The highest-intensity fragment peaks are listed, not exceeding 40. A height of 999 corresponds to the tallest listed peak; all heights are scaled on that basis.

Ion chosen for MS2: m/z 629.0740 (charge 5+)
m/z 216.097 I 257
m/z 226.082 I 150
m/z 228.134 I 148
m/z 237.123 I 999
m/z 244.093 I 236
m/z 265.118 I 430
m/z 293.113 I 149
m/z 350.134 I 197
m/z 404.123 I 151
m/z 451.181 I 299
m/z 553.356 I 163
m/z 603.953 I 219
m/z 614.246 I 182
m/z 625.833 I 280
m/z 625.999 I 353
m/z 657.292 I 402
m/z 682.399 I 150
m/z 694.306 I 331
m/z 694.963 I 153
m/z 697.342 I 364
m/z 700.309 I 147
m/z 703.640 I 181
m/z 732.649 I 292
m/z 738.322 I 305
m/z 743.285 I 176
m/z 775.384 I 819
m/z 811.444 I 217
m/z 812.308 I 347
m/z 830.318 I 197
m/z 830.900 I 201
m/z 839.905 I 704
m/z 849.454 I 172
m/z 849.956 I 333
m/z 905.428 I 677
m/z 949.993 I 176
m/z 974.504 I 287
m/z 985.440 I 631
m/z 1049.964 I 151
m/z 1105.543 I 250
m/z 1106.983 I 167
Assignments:
  553.36 y4
  682.40 y5
  811.44 y6
  974.50 y7
  1105.54 y8
  697.34 y10++
  775.38 y12++
  839.91 y13++
  905.43 y14++
  603.95 y14+++
  985.44 y15++
  657.29 y15+++
  1049.96 y16++
  700.31 y16+++
  1106.98 y17++
  738.32 y17+++
  265.12 b2
  451.18 b4
  614.25 b5
  743.29 b6
  830.32 b7
  830.90 y13-H2O++
  812.31 b7-H2O
  237.12 a2
  216.10 internal NE-CO
  226.08 internal NE-H2O
  244.09 internal NE
  293.11 internal YE
  350.13 internal YAD
  404.12 internal NEC[Carbamidomethyl]
Putative peptide: TYADYESVNEC[Carbamidomethyl]MEGVC[Carbamidomethyl]KMYEEHLKR
Probability correct: 0.99
Modified residues: carbamidomethylation on C11 and carbamidomethylation on C16
Calculated mass: 3140.3348 Da
Precursor mass error: -0.4 ppm
Cleavages seen: 17 of 24
Protein: Enhancer of rudimentary homolog (Erh, P84089)
Residues: 18-42
Organism: Mus musculus
Precursor neutral mass: 3140.334 Da
Residues the ladder does not order: T1-Y2, A3-D4, G14-V15, C16-K17, H22-R25

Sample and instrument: The sample was taken from Mus musculus. Recorded for this sample: strain: E14TG2a embryonic stem cells; material: nuclear extract; genotype: 3xHA-E2F6 expressing; treatment: anti-HA immunoprecipitation. MS/MS acquired on Q Exactive Plus.